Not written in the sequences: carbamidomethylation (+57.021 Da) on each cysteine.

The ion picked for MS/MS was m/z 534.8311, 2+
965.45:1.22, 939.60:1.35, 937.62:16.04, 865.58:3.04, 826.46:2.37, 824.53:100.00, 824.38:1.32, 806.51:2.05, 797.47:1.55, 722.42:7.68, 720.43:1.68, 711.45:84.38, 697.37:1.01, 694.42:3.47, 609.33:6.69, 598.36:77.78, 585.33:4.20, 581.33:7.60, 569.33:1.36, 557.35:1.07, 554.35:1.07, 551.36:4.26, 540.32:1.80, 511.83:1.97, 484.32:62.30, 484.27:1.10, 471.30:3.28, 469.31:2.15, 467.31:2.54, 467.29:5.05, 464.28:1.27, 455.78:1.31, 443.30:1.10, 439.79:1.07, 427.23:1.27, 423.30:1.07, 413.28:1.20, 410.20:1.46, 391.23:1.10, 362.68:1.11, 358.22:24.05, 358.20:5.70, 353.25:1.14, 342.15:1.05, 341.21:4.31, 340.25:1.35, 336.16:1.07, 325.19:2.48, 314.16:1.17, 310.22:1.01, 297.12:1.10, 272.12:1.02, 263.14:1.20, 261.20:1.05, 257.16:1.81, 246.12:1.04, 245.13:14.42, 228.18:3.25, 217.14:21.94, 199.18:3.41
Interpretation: MLLLNPIVR (confidence 0.99)
Calculated monoisotopic mass: 1067.6525 Da
Precursor error: -4.6 ppm
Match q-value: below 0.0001
Protein's organism: Akkermansia muciniphila
Observed mass: 1067.648 Da
Order taken from the database: P6-R9
Peak annotations: [(217.14, "a2+"), (245.13, "b2+"), (257.16, "y2-NH3+"), (325.19, "internal LNP"), (358.22, "b3+"), (443.30, "a4+"), (467.29, "y4-NH3+"), (469.31, "y8++"), (471.30, "b4+"), (484.32, "y4+"), (557.35, "a5+"), (585.33, "b5+"), (598.36, "y5+"), (694.42, "y6-NH3+"), (711.45, "y6+"), (824.53, "y7+"), (937.62, "y8+")]

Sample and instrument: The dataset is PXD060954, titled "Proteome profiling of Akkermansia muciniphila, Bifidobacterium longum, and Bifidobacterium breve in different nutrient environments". The sample comes from Akkermansia muciniphila ATCC BAA-835. Sample details: strain: ATCC BAA-835; treatment: monoculture; medium: BHI base medium; material: cell pellet; time: 24 h. The digesting enzyme was trypsin. Which instrument? timsTOF Pro.